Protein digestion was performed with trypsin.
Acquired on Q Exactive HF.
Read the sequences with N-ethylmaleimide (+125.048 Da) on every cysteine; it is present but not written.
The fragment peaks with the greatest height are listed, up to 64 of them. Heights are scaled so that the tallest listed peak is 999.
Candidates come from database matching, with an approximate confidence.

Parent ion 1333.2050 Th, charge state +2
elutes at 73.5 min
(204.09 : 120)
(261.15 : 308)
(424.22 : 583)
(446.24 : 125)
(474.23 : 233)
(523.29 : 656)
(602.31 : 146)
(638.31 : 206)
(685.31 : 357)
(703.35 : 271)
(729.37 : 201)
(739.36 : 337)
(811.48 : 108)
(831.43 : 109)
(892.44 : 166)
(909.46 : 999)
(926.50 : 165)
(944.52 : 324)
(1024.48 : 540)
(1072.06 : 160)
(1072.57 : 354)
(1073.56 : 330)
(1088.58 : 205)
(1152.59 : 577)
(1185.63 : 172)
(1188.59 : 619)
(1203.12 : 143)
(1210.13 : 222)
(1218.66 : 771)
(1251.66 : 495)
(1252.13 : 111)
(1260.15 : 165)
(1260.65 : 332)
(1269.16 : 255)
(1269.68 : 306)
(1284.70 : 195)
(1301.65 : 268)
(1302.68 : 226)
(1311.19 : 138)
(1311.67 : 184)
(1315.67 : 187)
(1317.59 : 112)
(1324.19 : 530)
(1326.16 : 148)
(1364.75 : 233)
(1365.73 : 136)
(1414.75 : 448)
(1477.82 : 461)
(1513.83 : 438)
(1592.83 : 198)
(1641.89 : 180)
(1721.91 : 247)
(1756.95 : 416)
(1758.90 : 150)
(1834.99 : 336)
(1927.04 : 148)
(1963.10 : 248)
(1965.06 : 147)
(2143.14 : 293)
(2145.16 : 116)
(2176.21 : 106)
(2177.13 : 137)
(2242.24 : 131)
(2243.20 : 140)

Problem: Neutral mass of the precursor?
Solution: The value is 2664.395 Da, the product of (m/z − 1.00728) and 2.

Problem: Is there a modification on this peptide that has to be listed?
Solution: No reportable modification.

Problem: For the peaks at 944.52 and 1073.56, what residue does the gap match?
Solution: A residue mass of 129.04, that of glutamate (E), matches the observed gap of 129.04.

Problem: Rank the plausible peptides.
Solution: GATPYGGVKLEDLIVKDGLTDVYNK [near certain, 99%]

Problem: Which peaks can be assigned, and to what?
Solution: 261.15 [y2]; 424.22 [y3]; 474.23 [int. PYGGV]; 523.29 [y4]; 638.31 [y5]; 703.35 [b8]; 739.36 [y6]; 831.43 [b9]; 892.44 [y8-NH3]; 909.46 [y8]; 926.50 [b10-H2O]; 944.52 [b10]; 1024.48 [y9]; 1072.06 [b21++]; 1072.57 [b21++ iso1]; 1073.56 [b11]; 1088.58 [y20++]; 1152.59 [y10]; 1188.59 [b12]; 1203.12 [b23++]; 1210.13 [y22-NH3++]; 1218.66 [y22++]; 1251.66 [y11]; 1260.15 [b24++]; 1260.65 [y23-NH3++]; 1269.16 [y23++]; 1301.65 [b13]; 1324.19 [precursor-H2O++]; 1364.75 [y12]; 1414.75 [b14]; 1477.82 [y13]; 1513.83 [b15]; 1592.83 [y14]; 1721.91 [y15]; 1756.95 [b17]; 1834.99 [y16]; 1927.04 [b19]; 1963.10 [y17]; 2143.14 [b21]; 2176.21 [y20]; 2242.24 [b22]